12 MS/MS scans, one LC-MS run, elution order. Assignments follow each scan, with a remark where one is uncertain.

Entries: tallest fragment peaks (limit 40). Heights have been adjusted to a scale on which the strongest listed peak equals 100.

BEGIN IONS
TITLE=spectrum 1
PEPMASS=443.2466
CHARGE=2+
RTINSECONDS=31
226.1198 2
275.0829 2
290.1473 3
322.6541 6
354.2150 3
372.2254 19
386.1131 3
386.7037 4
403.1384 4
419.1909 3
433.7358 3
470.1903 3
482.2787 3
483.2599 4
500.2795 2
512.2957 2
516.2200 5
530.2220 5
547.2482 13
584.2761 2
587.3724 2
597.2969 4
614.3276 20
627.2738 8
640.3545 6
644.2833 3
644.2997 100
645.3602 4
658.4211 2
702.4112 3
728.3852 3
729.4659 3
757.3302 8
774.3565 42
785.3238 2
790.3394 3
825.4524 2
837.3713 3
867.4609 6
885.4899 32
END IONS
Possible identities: {"LKPQEDR": 0.95}
Modified residues: none | Calculated mass: 884.4716 Da | Share of listed intensity explained: 45%
Fragment ions:
m/z 290.1473: y2
m/z 419.1909: y3
m/z 547.2482: y4
m/z 644.2997: y5
m/z 322.6541: y5^2
m/z 386.7037: y6^2
m/z 530.2220: y4-NH3
m/z 627.2738: y5-NH3
m/z 226.1198: int PQ
m/z 354.2150: int KPQ
m/z 470.1903: int PQED
m/z 483.2599: int KPQE

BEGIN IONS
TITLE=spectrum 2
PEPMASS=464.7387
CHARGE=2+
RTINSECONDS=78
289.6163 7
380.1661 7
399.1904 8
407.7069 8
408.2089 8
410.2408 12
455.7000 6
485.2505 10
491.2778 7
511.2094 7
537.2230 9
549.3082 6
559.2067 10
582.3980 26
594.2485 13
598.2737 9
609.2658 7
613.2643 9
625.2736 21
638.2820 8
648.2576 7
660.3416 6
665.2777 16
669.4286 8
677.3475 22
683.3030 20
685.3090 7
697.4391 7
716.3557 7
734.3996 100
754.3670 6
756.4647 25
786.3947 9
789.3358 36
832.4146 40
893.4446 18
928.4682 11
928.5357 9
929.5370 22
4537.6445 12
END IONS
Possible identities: {"GHGQMTAVK": 0.85}
Modified residues: none | Calculated mass: 927.4596 Da | Share of listed intensity explained: 32%
Fragment ions:
m/z 549.3082: y5
m/z 734.3996: y7
m/z 380.1661: b4
m/z 511.2094: b5
m/z 683.3030: b7
m/z 660.3416: y6-NH3
m/z 594.2485: b6-H2O
m/z 665.2777: b7-H2O
m/z 928.4682: precursor

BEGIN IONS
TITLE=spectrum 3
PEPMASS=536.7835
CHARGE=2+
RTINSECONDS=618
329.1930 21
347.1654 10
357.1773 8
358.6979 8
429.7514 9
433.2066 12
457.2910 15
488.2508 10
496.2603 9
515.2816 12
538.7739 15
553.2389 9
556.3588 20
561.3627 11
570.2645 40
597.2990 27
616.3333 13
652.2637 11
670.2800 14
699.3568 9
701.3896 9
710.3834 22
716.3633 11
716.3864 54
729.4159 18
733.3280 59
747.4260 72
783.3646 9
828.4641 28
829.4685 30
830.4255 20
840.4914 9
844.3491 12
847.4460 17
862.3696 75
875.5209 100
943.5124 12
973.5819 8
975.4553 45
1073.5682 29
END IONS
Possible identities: {"NELC(cam)VKPGR": 0.90}
Modified residues: carbamidomethylation on C4 | Calculated mass: 1071.5495 Da | Share of listed intensity explained: 18%
Fragment ions:
m/z 329.1930: y3
m/z 457.2910: y4
m/z 556.3588: y5
m/z 716.3864: y6
m/z 358.6979: y6^2
m/z 829.4685: y7
m/z 357.1773: b3
m/z 699.3568: y6-NH3

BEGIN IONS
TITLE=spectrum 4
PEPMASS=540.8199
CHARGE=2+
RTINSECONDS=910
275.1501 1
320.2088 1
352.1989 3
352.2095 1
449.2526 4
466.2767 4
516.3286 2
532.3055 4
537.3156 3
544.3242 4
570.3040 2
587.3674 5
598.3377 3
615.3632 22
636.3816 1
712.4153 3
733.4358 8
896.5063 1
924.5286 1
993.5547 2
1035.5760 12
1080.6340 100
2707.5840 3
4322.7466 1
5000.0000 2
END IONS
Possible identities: {"HVPALPPPPR": 0.60}
Fragment ions:
m/z 466.2767: y4
m/z 615.3632: b6
m/z 712.4153: b7
m/z 352.1989: y3-NH3
m/z 449.2526: y4-NH3
m/z 587.3674: a6
m/z 532.3055: precursor-NH3^2
m/z 1080.6340: precursor

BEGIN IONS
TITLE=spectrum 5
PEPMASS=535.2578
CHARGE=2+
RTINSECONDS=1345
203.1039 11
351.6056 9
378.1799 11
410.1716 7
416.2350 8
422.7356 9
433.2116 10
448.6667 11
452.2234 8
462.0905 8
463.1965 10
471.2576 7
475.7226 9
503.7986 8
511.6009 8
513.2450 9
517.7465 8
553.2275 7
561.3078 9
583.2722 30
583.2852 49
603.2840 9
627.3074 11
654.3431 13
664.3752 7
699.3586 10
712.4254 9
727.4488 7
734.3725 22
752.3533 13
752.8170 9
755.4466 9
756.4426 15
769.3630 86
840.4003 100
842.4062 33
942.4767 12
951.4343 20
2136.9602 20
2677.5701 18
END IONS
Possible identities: {"TQAWSTYGR": 0.90}
Modified residues: none | Calculated mass: 1068.4989 Da | Share of listed intensity explained: 41%
Fragment ions:
m/z 583.2852: y5
m/z 769.3630: y6
m/z 840.4003: y7
m/z 378.1799: y3-NH3
m/z 951.4343: y8-NH3
m/z 475.7226: y8-H2O^2

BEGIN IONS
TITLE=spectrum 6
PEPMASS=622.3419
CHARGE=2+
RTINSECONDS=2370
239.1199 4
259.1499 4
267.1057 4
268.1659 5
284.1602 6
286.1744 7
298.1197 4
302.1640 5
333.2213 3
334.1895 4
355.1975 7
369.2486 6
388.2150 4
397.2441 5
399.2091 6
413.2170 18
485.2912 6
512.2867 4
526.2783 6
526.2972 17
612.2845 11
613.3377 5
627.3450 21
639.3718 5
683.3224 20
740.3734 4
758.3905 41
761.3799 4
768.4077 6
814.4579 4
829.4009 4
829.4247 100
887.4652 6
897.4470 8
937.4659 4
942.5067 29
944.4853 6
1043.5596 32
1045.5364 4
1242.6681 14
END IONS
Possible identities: {"SLTIAMTLHEK": 0.99}
Modified residues: none | Calculated mass: 1242.6642 Da | Share of listed intensity explained: 64%
Fragment ions:
m/z 413.2170: y3
m/z 526.2972: y4
m/z 627.3450: y5
m/z 758.3905: y6
m/z 829.4247: y7
m/z 942.5067: y8
m/z 1043.5596: y9
m/z 740.3734: y6-H2O
m/z 284.1602: b3-H2O
m/z 397.2441: b4-H2O
m/z 613.3377: precursor-H2O^2
m/z 268.1659: int TIA-H2O
m/z 286.1744: int TIA

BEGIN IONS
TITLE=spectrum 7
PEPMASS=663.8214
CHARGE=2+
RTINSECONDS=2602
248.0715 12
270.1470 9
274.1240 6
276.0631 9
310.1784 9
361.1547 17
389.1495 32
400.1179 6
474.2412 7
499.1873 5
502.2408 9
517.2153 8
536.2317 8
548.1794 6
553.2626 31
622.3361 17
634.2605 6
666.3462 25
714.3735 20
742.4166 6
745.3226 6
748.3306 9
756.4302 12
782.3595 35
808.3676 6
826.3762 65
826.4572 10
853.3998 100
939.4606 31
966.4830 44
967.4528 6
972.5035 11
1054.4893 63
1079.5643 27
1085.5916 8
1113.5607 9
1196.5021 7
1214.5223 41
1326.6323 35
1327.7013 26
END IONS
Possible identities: {"SC(cam)LIAC(cam)GYNIR": 0.95}
Modified residues: carbamidomethylation on C2 and carbamidomethylation on C6 | Calculated mass: 1325.6220 Da | Share of listed intensity explained: 37%
Fragment ions:
m/z 622.3361: y5
m/z 782.3595: y6
m/z 853.3998: y7
m/z 966.4830: y8
m/z 1079.5643: y9
m/z 248.0715: b2
m/z 361.1547: b3
m/z 474.2412: b4
m/z 1326.6323: precursor
Further peaks fit a co-eluting peptide: LC(cam)DIC(cam)LNEYK, 2+, precursor 664.31. Ions: b2 274.1240, y2 310.1784, b3 389.1495, y4 553.2626, y5 666.3462, y6 826.3762, y7 939.4606, y8 1054.4893, y9 1214.5223

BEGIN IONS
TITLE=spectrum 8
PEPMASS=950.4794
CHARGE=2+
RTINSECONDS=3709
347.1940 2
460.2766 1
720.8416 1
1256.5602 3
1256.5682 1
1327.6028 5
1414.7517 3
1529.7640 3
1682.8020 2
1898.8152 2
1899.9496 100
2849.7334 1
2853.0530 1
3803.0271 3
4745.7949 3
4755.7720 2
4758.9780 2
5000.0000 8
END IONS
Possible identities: {"YDEAITC(cam)FKQALELAK": 0.90}
Modified residues: carbamidomethylation on C7 | Calculated mass: 1898.9448 Da | Share of listed intensity explained: 78%
Fragment ions:
m/z 460.2766: y4
m/z 1256.5602: b10
m/z 1327.6028: b11
m/z 720.8416: b12^2
m/z 1682.8020: b14
m/z 1899.9496: precursor

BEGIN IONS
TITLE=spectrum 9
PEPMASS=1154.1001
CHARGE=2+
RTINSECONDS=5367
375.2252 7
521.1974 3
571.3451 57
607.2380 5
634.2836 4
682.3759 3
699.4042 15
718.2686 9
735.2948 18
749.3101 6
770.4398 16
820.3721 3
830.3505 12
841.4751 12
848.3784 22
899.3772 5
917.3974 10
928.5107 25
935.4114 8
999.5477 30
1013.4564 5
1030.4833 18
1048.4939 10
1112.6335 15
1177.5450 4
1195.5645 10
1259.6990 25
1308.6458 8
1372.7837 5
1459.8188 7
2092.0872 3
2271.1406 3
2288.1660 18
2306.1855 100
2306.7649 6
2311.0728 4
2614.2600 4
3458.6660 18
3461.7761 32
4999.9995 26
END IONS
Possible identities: {"KETM(ox)NDLSIEEQTILNIATK": 0.90}
Modified residues: oxidation on M4 | Calculated mass: 2306.1675 Da | Share of listed intensity explained: 26%
Fragment ions:
m/z 1259.6990: y11
m/z 1372.7837: y12
m/z 1459.8188: y13
m/z 735.2948: b6
m/z 848.3784: b7
m/z 935.4114: b8
m/z 1048.4939: b9
m/z 1177.5450: b10
m/z 1112.6335: y10-H2O
m/z 718.2686: b6-NH3
m/z 917.3974: b8-H2O
m/z 1030.4833: b9-H2O

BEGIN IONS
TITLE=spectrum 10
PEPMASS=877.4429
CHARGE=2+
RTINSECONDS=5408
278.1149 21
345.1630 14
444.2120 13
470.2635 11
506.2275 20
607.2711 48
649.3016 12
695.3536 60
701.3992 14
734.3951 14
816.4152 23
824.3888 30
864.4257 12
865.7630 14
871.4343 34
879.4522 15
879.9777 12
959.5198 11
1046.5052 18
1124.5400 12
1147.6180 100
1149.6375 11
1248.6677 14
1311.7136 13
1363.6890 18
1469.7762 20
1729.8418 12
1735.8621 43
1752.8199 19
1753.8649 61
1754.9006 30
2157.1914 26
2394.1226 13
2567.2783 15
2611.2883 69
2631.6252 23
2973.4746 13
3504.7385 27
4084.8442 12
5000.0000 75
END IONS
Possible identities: {"YNIDTPLLEPFFER": 0.90}
Modified residues: none | Calculated mass: 1752.8723 Da | Share of listed intensity explained: 32% | Protein match: RAP domain-containing protein (XAT740_LOCUS40258, A0A815TWT6)
Fragment ions:
m/z 695.3536: y5
m/z 824.3888: y6
m/z 1147.6180: y9
m/z 1248.6677: y10
m/z 1363.6890: y11
m/z 278.1149: b2
m/z 506.2275: b4
m/z 607.2711: b5
m/z 444.2120: int NIDT

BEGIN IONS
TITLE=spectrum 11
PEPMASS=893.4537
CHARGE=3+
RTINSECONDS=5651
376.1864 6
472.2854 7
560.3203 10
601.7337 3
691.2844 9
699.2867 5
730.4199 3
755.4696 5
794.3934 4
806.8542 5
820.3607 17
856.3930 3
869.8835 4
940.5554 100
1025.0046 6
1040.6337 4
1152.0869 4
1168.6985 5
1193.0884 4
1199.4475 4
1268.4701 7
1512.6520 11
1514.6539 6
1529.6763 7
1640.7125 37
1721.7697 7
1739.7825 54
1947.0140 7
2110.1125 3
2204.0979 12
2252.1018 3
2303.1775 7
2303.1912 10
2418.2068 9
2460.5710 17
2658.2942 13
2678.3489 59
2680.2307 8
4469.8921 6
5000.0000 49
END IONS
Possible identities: {"LFDVQEMYLEHIQNYGLLPDLK": 0.70}
Fragment ions:
m/z 472.2854: y4
m/z 755.4696: y7
m/z 1947.0140: y16
m/z 2204.0979: y18
m/z 2303.1775: y19
m/z 1152.0869: y19^2
m/z 2418.2068: y20
m/z 376.1864: b3
m/z 2678.3489: precursor

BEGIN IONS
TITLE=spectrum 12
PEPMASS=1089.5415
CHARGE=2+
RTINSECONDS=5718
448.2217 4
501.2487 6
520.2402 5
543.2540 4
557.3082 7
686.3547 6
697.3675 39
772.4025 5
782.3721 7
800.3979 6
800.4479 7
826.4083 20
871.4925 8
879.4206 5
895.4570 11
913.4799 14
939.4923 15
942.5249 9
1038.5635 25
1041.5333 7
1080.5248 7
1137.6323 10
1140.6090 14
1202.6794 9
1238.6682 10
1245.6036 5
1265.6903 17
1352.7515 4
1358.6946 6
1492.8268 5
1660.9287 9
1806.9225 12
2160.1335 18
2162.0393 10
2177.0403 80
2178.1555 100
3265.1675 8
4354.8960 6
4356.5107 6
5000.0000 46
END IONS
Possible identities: {"LNFWDLGGQEELQSLWDK": 0.55, "INTDVQFTFNDKIVC(cam)AHR": 0.10}
Fragment ions (first sequence):
m/z 448.2217: y3
m/z 800.3979: y14-H2O^2
m/z 1080.5248: precursor-H2O^2
Further peaks fit a co-eluting peptide: SGLIWENIQVVLEPVYYR, 2+, precursor 1089.57. Ions: y3 501.2487, b5 557.3082, b6 686.3547, y5 697.3675, y6 826.4083, b8 913.4799, y7 939.4923, y8 1038.5635, b9 1041.5333, y9 1137.6323, b10 1140.6090, y10 1265.6903, b12 1352.7515

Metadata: Species of origin: Adineta vaga. Sample conditions: material: whole animal soluble protein extract. Proteins were cut into peptides with trypsin. Acquisition instrument: timsTOF Pro.